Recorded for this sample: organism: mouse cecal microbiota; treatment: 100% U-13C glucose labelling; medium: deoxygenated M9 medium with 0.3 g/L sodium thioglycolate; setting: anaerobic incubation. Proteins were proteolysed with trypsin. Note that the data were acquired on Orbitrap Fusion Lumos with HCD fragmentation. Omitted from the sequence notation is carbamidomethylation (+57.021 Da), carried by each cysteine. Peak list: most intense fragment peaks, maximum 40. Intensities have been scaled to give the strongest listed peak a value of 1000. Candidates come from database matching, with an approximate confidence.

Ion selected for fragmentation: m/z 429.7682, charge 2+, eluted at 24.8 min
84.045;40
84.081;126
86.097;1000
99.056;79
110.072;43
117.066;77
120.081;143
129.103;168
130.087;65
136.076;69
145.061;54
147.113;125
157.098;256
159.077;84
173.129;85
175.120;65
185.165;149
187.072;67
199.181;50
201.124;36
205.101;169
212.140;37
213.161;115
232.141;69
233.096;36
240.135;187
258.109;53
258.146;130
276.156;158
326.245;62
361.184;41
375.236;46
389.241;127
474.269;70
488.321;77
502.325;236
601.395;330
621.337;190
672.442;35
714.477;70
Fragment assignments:
147.113	y1 +K
276.156	y2 +E
389.241	y3 +I
502.325	y4 +L
601.395	y5 +V
714.477	y6 +I
145.061	b2 +GS
258.146	b3 +I
129.103	y1-H2O
130.087	y1-NH3
240.135	b3-H2O
117.066	a2
173.129	internal SI-CO
185.165	internal IV-CO
201.124	internal SI
213.161	internal IV
326.245	internal IVL
84.045	imm. E-H2O
84.081	imm. K-NH3
86.097	imm. L/I
Sequence: GSIVLIEK (75%); else GSIVIIEK (20%)
These differ only by I and L, which have the same mass.
Observed mass: 857.522 Da